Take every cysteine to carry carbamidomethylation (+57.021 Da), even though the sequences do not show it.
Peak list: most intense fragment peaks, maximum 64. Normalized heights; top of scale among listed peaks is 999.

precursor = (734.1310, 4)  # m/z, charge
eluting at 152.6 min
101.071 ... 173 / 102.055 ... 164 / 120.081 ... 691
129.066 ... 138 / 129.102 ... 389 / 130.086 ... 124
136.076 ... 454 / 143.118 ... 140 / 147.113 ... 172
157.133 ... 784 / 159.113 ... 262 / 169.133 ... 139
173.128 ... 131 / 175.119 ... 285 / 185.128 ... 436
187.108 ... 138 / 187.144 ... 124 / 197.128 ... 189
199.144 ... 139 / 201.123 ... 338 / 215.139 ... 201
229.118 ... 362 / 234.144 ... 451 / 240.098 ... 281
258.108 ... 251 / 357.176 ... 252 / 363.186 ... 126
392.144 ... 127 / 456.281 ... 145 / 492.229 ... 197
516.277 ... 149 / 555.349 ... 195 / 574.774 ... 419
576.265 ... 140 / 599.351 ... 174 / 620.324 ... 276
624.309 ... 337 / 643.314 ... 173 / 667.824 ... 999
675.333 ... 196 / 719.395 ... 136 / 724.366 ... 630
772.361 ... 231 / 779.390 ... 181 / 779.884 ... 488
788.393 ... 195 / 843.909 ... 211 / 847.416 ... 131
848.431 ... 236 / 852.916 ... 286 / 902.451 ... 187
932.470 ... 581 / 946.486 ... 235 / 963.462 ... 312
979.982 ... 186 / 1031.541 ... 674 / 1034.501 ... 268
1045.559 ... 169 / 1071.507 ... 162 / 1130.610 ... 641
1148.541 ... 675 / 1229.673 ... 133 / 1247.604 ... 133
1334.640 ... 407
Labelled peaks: y1 = 147.113, y2 = 234.144, y3 = 363.186, y4 = 492.229, y5 = 620.324, y6 = 719.395, y7 = 848.431, y8 = 963.462, y9 = 1034.501, y10 = 1148.541, y10^2 = 574.774, y11 = 1247.604, y11^2 = 624.309, y12 = 1334.640, y12^2 = 667.824, y13^2 = 724.366, y14^2 = 788.393, y15^2 = 852.916, y16^2 = 902.451, b2 = 185.128, b5 = 576.265, b6 = 675.333, b8 = 932.470, b9 = 1031.541, b9^2 = 516.277, b10 = 1130.610, b11 = 1229.673, y1-18 = 129.102, y1-17 = 130.086, y14-18^2 = 779.390, y14-17^2 = 779.884, y15-18^2 = 843.909, a2 = 157.133, int. SV-28 = 159.113, int. LS-28 = 173.128, int. SV = 187.108, int. VV = 199.144, int. LS = 201.123, int. EV = 229.118, int. EQ-18 = 240.098, int. EQ = 258.108, int. VEQ = 357.176, int. FDE = 392.144, int. VKEV = 456.281, Q immonium = 101.071, E immonium = 102.055, F immonium = 120.081
Ranking:
#1 ALFDEVKEVVVEQLSVNADEVKEESK (prob. 99%)
Elemental formula: C128H209N31O47
Calculated mass: 2932.4917 Da
Cleavages seen: 21 of 25
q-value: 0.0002
Order not fixed by the main ion series: A1-L2, F3-E5, K7-E8

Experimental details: Experimental condition: organism: microbial mat metagenome (Epsilon- and Gammaproteobacteria); material: filamentous microbial biofilm; setting: shallow-water marine gas vent, about 3 m depth; extract: total protein, Laemmli buffer and urea, in-gel trypsin digest; method: label-free nanoLC-MS/MS, C18, Q Exactive HF, data-dependent acquisition. Digestion was done with trypsin.